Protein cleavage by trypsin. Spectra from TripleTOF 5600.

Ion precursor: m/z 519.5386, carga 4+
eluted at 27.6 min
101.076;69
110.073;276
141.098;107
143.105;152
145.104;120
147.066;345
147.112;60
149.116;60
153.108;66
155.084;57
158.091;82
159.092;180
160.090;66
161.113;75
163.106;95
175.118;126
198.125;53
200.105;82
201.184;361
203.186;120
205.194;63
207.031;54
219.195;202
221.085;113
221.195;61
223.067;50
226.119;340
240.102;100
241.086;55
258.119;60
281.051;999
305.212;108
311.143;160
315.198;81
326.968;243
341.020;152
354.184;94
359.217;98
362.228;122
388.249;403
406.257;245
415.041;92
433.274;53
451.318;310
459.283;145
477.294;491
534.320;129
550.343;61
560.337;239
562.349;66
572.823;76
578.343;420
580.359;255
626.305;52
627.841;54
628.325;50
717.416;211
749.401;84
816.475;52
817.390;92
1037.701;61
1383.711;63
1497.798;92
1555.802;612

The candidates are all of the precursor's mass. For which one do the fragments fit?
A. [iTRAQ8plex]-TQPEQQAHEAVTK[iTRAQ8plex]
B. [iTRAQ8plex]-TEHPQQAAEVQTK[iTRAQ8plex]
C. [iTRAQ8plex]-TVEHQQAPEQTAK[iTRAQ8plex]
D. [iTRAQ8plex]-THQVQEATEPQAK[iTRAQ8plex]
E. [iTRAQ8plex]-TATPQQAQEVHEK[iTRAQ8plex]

E; [iTRAQ8plex]-TATPQQAQEVHEK[iTRAQ8plex].

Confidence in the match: 0.99
Identified fragments: {"b2": 477.294, "b3": 578.343, "y1": 451.318, "imm. H": 110.073, "y2": 580.359, "b1": 406.257, "b3-H2O": 560.337, "y3": 717.416, "b2-H2O": 459.283, "cleaved tag": 305.212, "y3++": 359.217, "y10": 1497.798, "y10++": 749.401, "y7++": 572.823, "y2-H2O": 562.349, "y9-NH3": 1383.711, "a3": 550.343, "y8-H2O++": 627.841, "y4": 816.475, "y8-NH3++": 628.325}